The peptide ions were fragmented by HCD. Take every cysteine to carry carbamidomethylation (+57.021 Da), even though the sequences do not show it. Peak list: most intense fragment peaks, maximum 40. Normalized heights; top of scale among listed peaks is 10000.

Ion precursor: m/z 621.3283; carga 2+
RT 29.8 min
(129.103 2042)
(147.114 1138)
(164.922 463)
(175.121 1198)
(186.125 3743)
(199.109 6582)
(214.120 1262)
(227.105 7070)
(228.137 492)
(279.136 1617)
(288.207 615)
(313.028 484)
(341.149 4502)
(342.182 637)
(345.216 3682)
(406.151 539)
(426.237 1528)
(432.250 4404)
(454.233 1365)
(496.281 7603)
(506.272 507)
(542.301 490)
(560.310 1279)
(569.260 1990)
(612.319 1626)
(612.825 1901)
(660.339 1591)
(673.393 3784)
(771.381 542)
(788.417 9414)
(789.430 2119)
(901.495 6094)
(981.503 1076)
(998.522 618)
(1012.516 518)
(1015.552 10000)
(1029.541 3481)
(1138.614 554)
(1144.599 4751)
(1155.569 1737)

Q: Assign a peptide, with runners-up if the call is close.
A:
- PENLDLQSPTK, probability 0.99

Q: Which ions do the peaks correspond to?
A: y9 = 1015.552, y7 = 788.417, b2 = 227.105, a2 = 199.109, y10 = 1144.599, b3 = 341.149, y4 = 432.250, y6 = 673.393, y3 = 345.216, y1-H2O = 129.103, b5 = 569.260, prec-H2O²⁺ iso1 = 612.825, prec-H2O²⁺ = 612.319, a4 = 426.237, b4 = 454.233, y5 = 560.310, y1 = 147.114, y9-NH3 = 998.522, int NL = 228.137, y5-H2O = 542.301

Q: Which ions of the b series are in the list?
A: b2, b3, b4 and b5.

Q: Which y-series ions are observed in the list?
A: y1, y3, y4, y5, y6, y7, y9 and y10.